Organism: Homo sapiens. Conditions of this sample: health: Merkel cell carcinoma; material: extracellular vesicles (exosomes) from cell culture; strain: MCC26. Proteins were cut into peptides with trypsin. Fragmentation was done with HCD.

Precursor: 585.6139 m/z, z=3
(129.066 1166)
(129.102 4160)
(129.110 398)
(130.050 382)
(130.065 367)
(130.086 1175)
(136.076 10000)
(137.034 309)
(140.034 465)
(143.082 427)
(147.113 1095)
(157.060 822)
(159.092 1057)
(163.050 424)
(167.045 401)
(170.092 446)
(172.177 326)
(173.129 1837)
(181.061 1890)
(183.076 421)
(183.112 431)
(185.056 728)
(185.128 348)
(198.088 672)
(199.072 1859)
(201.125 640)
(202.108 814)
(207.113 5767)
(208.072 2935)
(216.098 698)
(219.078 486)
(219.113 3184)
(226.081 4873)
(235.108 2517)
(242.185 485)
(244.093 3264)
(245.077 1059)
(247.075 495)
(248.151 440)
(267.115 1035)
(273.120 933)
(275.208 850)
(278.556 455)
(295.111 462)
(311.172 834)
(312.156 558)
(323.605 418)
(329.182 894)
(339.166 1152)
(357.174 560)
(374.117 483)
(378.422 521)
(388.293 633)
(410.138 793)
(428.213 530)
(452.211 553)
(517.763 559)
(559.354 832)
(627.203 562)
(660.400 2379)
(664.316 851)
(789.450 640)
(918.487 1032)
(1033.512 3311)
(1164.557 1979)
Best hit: [+42.0106]-NSIAYMDEETGNLKK
Assignment confidence: confident
Lower-ranked matches: -
Precursor mass error: +0.3 ppm
Bond coverage: 13 of 14
Source protein: Collagen alpha-2(I) chain (COL1A2, P08123)
Position in protein: 1274-1288
Neutral mass: 1753.820 Da
Annotation:
- 136.076: imm(Y)
- 207.113: internal AY-CO
- 226.081: b2-H2O
- 129.102: y1-H2O
- 1033.512: y9
- 244.093: b2
- 235.108: internal AY
- 660.400: y6
- 1164.557: y10
- 173.129: internal SI-CO
- 130.086: y1-NH3
- 129.066: a1
- 339.166: b3-H2O
- 147.113: y1
- 245.077: internal DE
- 267.115: internal YM-CO
- 918.487: y8
- 273.120: internal TGN
- 329.182: a3
- 664.316: y11 2+
- 275.208: y2
- 559.354: y5
- 157.060: b1
- 410.138: internal YMD
- 216.098: a2
- 201.125: internal SI
- 789.450: y7
- 388.293: y3
- 357.174: b3
- 428.213: b4
- 247.075: internal MD
- 219.078: internal MD-CO
- 242.185: internal LK
- 374.117: internal DEE
- 295.111: internal YM
- 183.112: internal SI-H2O
- 185.128: internal IA